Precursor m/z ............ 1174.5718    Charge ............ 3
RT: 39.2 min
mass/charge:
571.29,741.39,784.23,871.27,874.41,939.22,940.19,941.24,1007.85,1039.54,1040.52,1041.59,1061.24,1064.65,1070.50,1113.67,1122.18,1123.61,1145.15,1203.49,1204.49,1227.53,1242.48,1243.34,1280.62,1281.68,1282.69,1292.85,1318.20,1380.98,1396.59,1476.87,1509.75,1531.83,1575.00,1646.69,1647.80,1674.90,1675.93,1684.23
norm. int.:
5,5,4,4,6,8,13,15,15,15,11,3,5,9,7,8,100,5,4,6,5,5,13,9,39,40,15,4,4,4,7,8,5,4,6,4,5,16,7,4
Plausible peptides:
* [TMT6plex]-LVEGLAQVPQGHC[Carbamidomethyl]EEHLDPLSIYC[Carbamidomethyl]EQDR - highly likely, 90%
Modifications: a TMT 6/10/11-plex tag on the N-terminus, carbamidomethylation on C13 and carbamidomethylation on C24 | Calculated monoisotopic mass: 3520.6918 Da | Precursor error: +0.5 ppm | Share of listed intensity explained: 27% | Backbone bonds with an ion: 7 of 27 | Source protein: Tripartite motif-containing protein 72 (TRIM72, Q6ZMU5) | Protein positions: 74-101 | Residues whose order the peaks leave open: L1-E3, G4-L5, A6-V8, P9-E14, E15-H16, L17-D18, P19-L20, S21-R28
Fragment assignments: {"1070.50": "y8+", "1280.62": "y10+", "1242.48": "y20++", "571.29": "b3+", "741.39": "b5+", "1039.54": "b8+", "874.41": "b14++", "1007.85": "b16++", "1531.83": "y26-H2O++", "1040.52": "b8+ isotope"}

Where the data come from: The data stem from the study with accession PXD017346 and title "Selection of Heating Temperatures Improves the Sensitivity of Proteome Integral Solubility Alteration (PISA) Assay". The origin of the sample is Homo sapiens. Sample details: material: cell line lysate. The peptides result from digestion with trypsin. Instrument: Orbitrap Fusion; fragmentation: CID. Fragment m/z values are accurate only to about 0.5.